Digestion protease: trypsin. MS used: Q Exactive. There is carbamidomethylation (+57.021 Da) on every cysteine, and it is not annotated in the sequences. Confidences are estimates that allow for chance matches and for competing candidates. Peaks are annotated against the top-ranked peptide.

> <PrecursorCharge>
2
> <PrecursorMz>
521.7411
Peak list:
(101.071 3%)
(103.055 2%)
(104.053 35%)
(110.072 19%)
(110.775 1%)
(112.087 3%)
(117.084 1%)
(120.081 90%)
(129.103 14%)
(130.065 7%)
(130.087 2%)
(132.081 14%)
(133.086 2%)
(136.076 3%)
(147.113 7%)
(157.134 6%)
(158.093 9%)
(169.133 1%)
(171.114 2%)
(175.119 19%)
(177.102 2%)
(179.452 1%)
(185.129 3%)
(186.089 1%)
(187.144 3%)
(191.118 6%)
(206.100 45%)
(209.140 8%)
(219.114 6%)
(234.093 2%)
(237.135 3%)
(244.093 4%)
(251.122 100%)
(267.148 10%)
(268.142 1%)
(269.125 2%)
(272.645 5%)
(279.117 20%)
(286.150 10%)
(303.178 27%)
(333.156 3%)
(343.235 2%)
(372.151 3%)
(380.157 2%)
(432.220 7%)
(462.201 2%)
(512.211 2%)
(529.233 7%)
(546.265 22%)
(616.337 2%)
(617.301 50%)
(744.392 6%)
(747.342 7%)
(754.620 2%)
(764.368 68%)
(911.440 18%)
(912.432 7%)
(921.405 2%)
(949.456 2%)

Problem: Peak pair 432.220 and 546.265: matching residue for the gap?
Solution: Gap: 114.045 | Match: asparagine (N) | Residue mass: 114.043

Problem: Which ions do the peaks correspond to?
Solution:
m/z 175.119: y1 +R
m/z 303.178: y2 +Q
m/z 432.220: y3 +E
m/z 546.265: y4 +N
m/z 617.301: y5 +A
m/z 764.368: y6 +F
m/z 911.440: y7 +F
m/z 279.117: b2 +MF
m/z 158.093: y1-NH3
m/z 286.150: y2-NH3
m/z 529.233: y4-NH3
m/z 747.342: y6-NH3
m/z 251.122: a2
m/z 186.089: internal AN
m/z 191.118: internal FA-CO
m/z 219.114: internal FA
m/z 244.093: internal NE
m/z 333.156: internal FAN
m/z 372.151: internal NEQ
m/z 462.201: internal FANE
m/z 101.071: imm Q
m/z 104.053: imm M
m/z 112.087: imm R-NH3
m/z 120.081: imm F

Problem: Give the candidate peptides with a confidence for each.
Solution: MFFANEQR - almost certain, 99%

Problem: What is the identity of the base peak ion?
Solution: For m/z 251.122, the assignment is a2: the first 2 residues (MF), charge 1+, minus CO.

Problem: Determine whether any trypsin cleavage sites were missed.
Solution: No missed cleavages.

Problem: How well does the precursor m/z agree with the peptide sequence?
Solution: The m/z calculates to 521.7424, so the error is -2.4 ppm.